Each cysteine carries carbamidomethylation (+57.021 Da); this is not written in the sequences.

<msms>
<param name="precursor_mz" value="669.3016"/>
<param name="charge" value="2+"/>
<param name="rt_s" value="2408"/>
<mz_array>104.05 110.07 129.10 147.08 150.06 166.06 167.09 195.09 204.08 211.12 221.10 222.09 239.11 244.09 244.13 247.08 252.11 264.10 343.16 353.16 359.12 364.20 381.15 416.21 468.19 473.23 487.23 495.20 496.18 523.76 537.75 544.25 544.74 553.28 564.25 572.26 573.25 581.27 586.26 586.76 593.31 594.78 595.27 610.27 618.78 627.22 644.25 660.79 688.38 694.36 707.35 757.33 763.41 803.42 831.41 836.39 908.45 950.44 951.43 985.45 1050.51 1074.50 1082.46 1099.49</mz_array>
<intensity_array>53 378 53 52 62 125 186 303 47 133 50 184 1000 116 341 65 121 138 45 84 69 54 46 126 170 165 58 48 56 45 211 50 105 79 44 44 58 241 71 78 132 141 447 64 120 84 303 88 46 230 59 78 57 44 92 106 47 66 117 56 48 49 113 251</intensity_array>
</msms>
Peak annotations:
m/z 150.06: y1 +M
m/z 264.10: y2 +N
m/z 644.25: y5 +HNE
m/z 757.33: y6 +I
m/z 985.45: y8 +DI
m/z 1099.49: y9 +N
m/z 618.78: y10 2+ +H
m/z 239.11: b2 +TH
m/z 353.16: b3 +N
m/z 468.19: b4 +D
m/z 581.27: b5 +I
m/z 694.36: b6 +I
m/z 831.41: b7 +H
m/z 416.21: b7 2+
m/z 473.23: b8 2+ +N
m/z 1074.50: b9 +E
m/z 537.75: b9 2+
m/z 594.78: b10 2+ +N
m/z 247.08: y2-NH3
m/z 627.22: y5-NH3
m/z 1082.46: y9-NH3
m/z 610.27: y10-NH3 2+
m/z 221.10: b2-H2O
m/z 564.25: b5-NH3
m/z 586.26: b10-NH3 2+
m/z 211.12: a2
m/z 553.28: a5
m/z 803.42: a7
m/z 660.79: p-NH3 2+
m/z 244.09: internal NE
m/z 252.11: internal HN
m/z 343.16: internal NDI
m/z 381.15: internal HNE
m/z 495.20: internal HNEN
m/z 104.05: imm. M
m/z 110.07: imm. H
Candidate: THNDIIHNENM
Estimated probability: 99%
Modified residues: none
Calculated mass: 1336.5830 Da
Mass error: +4.2 ppm
Cleavages seen: 10 of 10
Stretches of unproven order: none

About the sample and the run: Organism(s): Homo sapiens. Fragmented using HCD.